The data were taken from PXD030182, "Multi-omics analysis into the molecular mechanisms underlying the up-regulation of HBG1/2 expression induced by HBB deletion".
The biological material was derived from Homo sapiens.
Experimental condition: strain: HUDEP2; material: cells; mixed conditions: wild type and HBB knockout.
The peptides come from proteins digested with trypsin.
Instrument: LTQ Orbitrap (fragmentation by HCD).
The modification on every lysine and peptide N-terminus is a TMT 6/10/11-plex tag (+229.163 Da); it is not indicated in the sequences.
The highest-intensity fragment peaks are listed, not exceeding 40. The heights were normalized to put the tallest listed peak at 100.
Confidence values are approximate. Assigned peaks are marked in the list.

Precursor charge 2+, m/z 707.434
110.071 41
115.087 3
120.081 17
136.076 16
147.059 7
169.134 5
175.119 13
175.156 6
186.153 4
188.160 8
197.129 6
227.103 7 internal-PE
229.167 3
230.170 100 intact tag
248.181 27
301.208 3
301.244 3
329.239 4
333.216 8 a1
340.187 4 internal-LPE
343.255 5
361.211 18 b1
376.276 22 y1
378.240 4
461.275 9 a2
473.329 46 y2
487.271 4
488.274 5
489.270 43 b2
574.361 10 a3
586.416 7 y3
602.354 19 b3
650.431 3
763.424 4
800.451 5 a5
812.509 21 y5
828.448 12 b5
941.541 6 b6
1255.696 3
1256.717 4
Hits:
  MQLPELPK [very high]
PTMs: only the fixed ones
Molecular formula: C59[13C]8H114N12[15N]2O16S
Cleavages seen: 6 of 7
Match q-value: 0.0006
Protein: Tyrosine-protein kinase JAK1 (JAK1, P23458)
Position in protein: 206-213
Taxon: Homo sapiens
Observed mass: 1412.853 Da